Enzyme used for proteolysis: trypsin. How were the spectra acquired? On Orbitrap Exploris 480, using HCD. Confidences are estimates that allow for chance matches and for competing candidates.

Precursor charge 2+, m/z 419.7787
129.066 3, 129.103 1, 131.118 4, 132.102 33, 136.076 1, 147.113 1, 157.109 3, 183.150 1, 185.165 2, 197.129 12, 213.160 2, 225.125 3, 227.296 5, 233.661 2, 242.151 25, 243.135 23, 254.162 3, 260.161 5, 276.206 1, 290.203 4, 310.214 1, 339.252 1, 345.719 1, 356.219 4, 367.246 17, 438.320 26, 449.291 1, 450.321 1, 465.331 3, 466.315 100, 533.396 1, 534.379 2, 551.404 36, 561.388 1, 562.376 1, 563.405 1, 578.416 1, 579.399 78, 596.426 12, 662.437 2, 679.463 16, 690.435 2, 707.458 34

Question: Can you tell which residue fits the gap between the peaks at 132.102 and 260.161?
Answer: The gap comes to 128.059. The residue that fits is glutamine (Q), residue mass 128.059.

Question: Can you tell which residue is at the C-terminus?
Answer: Leucine or isoleucine [L/I].

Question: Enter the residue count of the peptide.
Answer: A total of 7 residues.

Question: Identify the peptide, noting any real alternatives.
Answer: RPLVLQL
Chance of being right: 98%

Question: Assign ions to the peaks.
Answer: 132.102 y1, 260.161 y2, 254.162 b2, 367.246 b3, 466.315 b4, 233.661 b4^2, 579.399 b5, 290.203 b5^2, 707.458 b6, 242.151 y2-H2O, 243.135 y2-NH3, 356.219 y3-NH3, 449.291 b4-NH3, 561.388 b5-H2O, 562.376 b5-NH3, 690.435 b6-NH3, 345.719 b6-NH3^2, 339.252 a3, 438.320 a4, 551.404 a5, 679.463 a6, 185.165 int. LV-CO, 213.160 int. LV, 310.214 int. PLV

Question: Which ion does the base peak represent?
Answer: The peak at m/z 466.315 is the ion b4, which here means the first 4 residues (RPLV), charge 1+.

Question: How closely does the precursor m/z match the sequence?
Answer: Taking 419.7791 as the calculated m/z, the error equals -0.9 ppm.

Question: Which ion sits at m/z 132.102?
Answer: The peak at m/z 132.102 is y1: the last residue (L), charge 1+.

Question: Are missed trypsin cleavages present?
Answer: Zero.